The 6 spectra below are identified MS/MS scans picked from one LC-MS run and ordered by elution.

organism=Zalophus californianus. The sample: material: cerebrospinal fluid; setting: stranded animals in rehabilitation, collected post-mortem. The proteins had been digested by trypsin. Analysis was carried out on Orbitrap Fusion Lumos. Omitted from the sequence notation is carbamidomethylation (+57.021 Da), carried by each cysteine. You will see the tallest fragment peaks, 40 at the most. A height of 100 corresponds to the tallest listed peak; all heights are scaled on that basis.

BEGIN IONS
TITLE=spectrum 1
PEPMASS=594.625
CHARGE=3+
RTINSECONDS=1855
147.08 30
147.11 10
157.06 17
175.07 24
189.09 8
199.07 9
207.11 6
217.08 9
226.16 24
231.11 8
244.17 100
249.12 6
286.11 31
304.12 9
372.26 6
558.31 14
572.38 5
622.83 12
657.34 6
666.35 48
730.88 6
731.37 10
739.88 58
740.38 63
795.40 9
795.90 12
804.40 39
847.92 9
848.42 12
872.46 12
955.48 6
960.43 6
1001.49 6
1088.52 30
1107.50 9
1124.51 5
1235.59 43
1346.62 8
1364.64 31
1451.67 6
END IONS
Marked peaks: a2 = 147.08; y1 = 147.11; b2-H2O = 157.06; b2 = 175.07; int(SE-CO) = 189.09; int(SE-H2O) = 199.07; int(SE) = 217.08; y2-H2O = 226.16; y2 = 244.17; b3-H2O = 286.11; b3 = 304.12; y3 = 372.26; y9++ = 558.31; y5 = 572.38; y10++ = 622.83; y11-H2O++ = 657.34; y11++ = 666.35; y12-H2O++ = 730.88; y12-NH3++ = 731.37; y12++ = 739.88; y12++ isotope = 740.38; y13-H2O++ = 795.40; y13-H2O++ isotope = 795.90; y13++ = 804.40; y14++ = 847.92; y14++ isotope = 848.42
First choice: SSEFSEEREESLKPK (0.99)
Matched intensity: 76% | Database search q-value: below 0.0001

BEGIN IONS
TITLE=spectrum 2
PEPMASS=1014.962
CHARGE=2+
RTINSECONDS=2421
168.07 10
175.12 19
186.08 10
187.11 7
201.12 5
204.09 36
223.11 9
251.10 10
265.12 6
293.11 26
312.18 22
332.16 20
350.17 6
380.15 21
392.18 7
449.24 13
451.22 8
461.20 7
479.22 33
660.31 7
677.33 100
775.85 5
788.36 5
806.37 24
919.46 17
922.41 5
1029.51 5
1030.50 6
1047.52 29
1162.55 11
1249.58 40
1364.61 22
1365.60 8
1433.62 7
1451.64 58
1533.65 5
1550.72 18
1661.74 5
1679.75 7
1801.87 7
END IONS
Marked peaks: y1 = 175.12; b2 = 187.11; int(SY-CO) = 223.11; int(SY) = 251.10; int(YE-CO) = 265.12; int(YE) = 293.11; y2 = 312.18; b3-H2O = 332.16; b3 = 350.17; int(SYE) = 380.15; int(YEV) = 392.18; y3 = 449.24; a4 = 451.22; b4-H2O = 461.20; b4 = 479.22; y5-NH3 = 660.31; y5 = 677.33; y13++ = 775.85; y6-H2O = 788.36; y6 = 806.37; y7 = 919.46; y8-H2O = 1029.51; y8-NH3 = 1030.50; y8 = 1047.52; y9 = 1162.55; y10 = 1249.58; y11 = 1364.61; y12-H2O = 1433.62; y12 = 1451.64; y13 = 1550.72; y14-H2O = 1661.74; y14 = 1679.75
First choice: VSYEVSDSDQLEPMHHR (0.99)
Matched intensity: 87% | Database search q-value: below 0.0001

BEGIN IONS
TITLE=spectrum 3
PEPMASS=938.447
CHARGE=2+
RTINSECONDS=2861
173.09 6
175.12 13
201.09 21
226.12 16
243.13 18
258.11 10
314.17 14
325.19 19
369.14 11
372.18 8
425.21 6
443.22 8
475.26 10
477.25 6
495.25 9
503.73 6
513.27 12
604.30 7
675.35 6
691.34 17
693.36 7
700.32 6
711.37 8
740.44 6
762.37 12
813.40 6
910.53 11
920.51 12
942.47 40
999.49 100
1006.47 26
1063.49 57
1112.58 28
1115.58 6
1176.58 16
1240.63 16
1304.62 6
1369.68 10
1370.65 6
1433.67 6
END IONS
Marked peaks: a2 = 173.09; y1 = 175.12; b2 = 201.09; b3 = 314.17; b4-H2O = 425.21; b4 = 443.22; y4 = 475.26; y9++ = 503.73; y5 = 604.30; y6 = 691.34; b6 = 700.32; y7 = 762.37; b7 = 813.40; y9-CH4SO = 942.47; y10-CH4SO = 999.49; y9 = 1006.47; y10 = 1063.49; y11-CH4SO = 1112.58; y11 = 1176.58; y12-CH4SO = 1240.63; y12 = 1304.62; y13-CH4SO = 1369.68; y13 = 1433.67
First choice: AELEEQLGPM[Oxidation]ASETQAR (0.99)
Matched intensity: 72% | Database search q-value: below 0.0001

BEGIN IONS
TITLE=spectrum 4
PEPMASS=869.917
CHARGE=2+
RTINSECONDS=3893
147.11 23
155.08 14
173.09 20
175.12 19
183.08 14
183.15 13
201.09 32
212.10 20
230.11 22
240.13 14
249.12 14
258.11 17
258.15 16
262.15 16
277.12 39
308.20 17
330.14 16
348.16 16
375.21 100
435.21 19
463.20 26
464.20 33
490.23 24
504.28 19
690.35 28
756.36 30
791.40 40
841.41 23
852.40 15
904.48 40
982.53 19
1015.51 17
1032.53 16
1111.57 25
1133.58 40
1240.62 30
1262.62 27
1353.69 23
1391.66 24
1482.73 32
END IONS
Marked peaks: y1 = 147.11; a2 = 173.09; b2-H2O = 183.08; b2 = 201.09; int(TQ-H2O) = 212.10; int(TQ) = 230.11; int(FE-CO) = 249.12; int(FE) = 277.12; b3-H2O = 330.14; b3 = 348.16; y3 = 375.21; y4 = 490.23; y6 = 690.35; y7 = 791.40; y8 = 904.48; y9-NH3 = 1015.51; y9 = 1032.53; y10 = 1133.58; y11 = 1262.62; y12 = 1391.66
First choice: EAFEETQLTSLDPMK (0.99)
Matched intensity: 58% | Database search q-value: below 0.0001

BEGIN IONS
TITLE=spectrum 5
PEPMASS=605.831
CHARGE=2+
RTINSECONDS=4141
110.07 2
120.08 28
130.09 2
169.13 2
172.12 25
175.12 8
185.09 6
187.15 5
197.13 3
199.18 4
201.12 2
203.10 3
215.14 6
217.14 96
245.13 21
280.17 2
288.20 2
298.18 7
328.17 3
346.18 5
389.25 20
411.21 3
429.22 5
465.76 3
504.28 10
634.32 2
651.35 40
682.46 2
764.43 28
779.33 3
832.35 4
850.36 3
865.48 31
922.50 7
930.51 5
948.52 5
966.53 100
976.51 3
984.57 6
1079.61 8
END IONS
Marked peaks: immonium F = 120.08; y1 = 175.12; int(TT-H2O) = 185.09; int(IT-CO) = 187.15; int(IT-H2O) = 197.13; int(TT) = 203.10; int(IT) = 215.14; a2 = 217.14; b2 = 245.13; y2 = 288.20; b3-H2O = 328.17; b3 = 346.18; y3 = 389.25; b4-H2O = 429.22; y4 = 504.28; y5-NH3 = 634.32; y5 = 651.35; y6 = 764.43; y7 = 865.48; y8-H2O = 948.52; y8 = 966.53; y9 = 1079.61
First choice: MITTLFDTLR (0.99)
Matched intensity: 84% | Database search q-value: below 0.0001

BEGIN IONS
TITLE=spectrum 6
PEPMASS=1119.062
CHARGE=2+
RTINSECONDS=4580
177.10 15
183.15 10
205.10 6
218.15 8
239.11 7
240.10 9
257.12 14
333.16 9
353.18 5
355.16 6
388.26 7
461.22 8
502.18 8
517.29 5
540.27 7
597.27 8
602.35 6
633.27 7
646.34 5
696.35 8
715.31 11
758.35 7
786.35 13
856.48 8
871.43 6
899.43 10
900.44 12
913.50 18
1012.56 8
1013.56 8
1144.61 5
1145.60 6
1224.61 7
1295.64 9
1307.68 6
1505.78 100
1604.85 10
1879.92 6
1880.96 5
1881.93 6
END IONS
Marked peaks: b5-H2O = 502.18; y5 = 602.35; b6 = 633.27; y12-NH3++ = 696.35; y10 = 1224.61; y11 = 1295.64; y13 = 1505.78; y14 = 1604.85
First choice: DSTSELVPIATQTYEAWLGR (0.90)
Matched intensity: 37% | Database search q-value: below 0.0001